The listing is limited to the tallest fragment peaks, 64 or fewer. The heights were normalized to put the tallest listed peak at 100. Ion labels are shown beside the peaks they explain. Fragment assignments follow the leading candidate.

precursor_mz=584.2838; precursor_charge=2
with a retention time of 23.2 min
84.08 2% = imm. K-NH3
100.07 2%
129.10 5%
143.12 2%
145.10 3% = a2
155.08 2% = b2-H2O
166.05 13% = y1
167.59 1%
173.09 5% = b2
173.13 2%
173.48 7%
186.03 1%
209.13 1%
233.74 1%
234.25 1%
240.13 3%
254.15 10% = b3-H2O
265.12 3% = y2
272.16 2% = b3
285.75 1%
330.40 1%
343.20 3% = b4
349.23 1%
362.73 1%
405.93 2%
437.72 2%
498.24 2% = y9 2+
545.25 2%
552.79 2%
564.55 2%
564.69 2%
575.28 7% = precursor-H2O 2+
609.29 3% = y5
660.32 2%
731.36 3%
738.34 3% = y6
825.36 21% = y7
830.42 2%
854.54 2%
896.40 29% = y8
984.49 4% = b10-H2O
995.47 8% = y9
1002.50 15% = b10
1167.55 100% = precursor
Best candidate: ATVASEKESVM[Oxidation], very high, 99%
Calculated mass: 1166.5489 Da; Explained intensity: 82%; Protein: Neutral amino acid transporter B(0) (SLC1A5, Q15758)

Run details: Source species: Homo sapiens. The sample: run type: fraction series; strain: SK-N-MC expressing HLA-A*02:01; material: cells; health: Ewing sarcoma; treatment: untreated; extract: HLA class I peptides (bb7.2 immunoprecipitation); fraction: 1. The samples were not digested with a protease. Recorded on Orbitrap Fusion.